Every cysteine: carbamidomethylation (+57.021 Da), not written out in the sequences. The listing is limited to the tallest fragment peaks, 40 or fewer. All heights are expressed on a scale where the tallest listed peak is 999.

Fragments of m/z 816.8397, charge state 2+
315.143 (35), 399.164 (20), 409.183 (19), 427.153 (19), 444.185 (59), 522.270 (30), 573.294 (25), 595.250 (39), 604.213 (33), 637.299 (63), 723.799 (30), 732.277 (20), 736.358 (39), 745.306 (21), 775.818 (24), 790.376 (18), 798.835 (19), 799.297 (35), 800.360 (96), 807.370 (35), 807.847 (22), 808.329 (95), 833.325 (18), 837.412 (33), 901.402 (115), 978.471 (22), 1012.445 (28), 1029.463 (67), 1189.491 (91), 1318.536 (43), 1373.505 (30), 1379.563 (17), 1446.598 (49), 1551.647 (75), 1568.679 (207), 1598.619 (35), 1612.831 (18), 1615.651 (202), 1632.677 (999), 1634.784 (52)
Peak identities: 409.183 = y(3) +SM[Oxidation]R; 522.270 = y(4) +L; 637.299 = y(5) +D; 800.360 = y(6) +Y; 901.402 = y(7) +T; 1029.463 = y(8) +Q; 1189.491 = y(9) +C; 595.250 = y(9) 2+; 1318.536 = y(10) +E; 1446.598 = y(12) +GA; 723.799 = y(12) 2+; 315.143 = b(3) +WGA; 444.185 = b(4) +E; 604.213 = b(5) +C; 732.277 = b(6) +Q; 833.325 = b(7) +T; 573.294 = y(5)-CH4SO; 736.358 = y(6)-CH4SO; 837.412 = y(7)-CH4SO; 1012.445 = y(8)-NH3; 807.847 = precursor-H2O 2+; 808.329 = precursor-NH3 2+; 1632.677 = precursor
Rank 1: WGAECQTYDLSM[Oxidation]R
Confidence in the match: 0.99
Mods: oxidation on M12
Mass error: -3.7 ppm
Cleavages seen: 9 of 12
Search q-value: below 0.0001
Order taken from the database: G2-A3, S11-R13

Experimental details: The protease here was trypsin. The peptides were measured on timsTOF Pro.